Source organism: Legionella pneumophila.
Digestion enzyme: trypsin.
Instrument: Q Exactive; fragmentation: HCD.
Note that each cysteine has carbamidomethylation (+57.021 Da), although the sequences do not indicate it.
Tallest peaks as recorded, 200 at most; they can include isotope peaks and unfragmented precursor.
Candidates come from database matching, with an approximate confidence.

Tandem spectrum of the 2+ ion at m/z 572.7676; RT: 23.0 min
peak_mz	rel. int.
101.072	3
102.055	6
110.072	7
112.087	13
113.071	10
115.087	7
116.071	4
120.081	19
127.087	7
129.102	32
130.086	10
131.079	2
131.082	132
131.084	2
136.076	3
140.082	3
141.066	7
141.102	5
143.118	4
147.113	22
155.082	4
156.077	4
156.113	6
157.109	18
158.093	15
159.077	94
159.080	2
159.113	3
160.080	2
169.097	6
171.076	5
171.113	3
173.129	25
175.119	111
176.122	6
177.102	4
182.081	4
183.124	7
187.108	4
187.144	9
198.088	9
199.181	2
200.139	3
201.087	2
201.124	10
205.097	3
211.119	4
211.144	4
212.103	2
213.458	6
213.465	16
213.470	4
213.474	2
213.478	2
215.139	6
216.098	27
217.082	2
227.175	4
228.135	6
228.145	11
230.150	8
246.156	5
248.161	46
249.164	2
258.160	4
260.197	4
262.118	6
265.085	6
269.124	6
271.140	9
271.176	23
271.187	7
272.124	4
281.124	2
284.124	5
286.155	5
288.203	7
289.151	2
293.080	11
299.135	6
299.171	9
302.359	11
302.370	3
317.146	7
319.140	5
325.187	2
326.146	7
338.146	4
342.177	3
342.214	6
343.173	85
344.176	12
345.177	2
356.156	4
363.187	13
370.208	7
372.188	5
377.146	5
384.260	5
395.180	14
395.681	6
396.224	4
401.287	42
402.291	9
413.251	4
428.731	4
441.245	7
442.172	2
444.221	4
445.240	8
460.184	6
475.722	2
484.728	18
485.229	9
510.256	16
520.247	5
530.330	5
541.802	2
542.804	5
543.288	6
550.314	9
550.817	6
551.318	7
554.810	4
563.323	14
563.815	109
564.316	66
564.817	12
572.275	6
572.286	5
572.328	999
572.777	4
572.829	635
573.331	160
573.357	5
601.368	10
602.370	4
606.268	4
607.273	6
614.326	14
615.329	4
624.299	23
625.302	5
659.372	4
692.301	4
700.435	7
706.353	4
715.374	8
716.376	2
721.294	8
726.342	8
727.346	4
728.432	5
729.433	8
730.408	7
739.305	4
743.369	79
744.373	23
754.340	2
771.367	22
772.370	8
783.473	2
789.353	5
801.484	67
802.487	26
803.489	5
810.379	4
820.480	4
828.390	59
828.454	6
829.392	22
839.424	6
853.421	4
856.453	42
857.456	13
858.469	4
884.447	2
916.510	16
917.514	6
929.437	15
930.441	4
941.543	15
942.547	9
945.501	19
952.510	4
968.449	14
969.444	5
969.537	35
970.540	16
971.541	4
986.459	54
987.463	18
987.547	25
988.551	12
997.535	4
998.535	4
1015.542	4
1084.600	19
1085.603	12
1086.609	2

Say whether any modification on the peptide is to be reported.
No reportable modification.

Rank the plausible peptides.
SAGTGFNFDTK
Conf.: 99%

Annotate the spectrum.
147.113 y1, 248.161 y2, 363.187 y3, 510.256 y4, 624.299 y5, 771.367 y6, 828.390 y7, 929.437 y8, 986.459 y9, 159.077 b2, 216.098 b3, 317.146 b4, 129.102 y1-H2O, 130.086 y1-NH3, 230.150 y2-H2O, 345.177 y3-H2O, 607.273 y5-NH3, 754.340 y6-NH3, 810.379 y7-H2O, 968.449 y9-H2O, 484.728 y9-H2O++, 520.247 y10-H2O++, 141.066 b2-H2O, 198.088 b3-H2O, 299.135 b4-H2O, 356.156 b5-H2O, 131.082 a2, 289.151 a4, 319.140 GFN internal, 377.146 NFD internal, 120.081 imm(F), 160.080 b2 isotope, 249.164 y2 isotope, 485.229 y9-H2O++ isotope, 625.302 y5 isotope, 772.370 y6 isotope, 829.392 y7 isotope, 930.441 y8 isotope, 969.444 y9-H2O isotope, 987.463 y9 isotope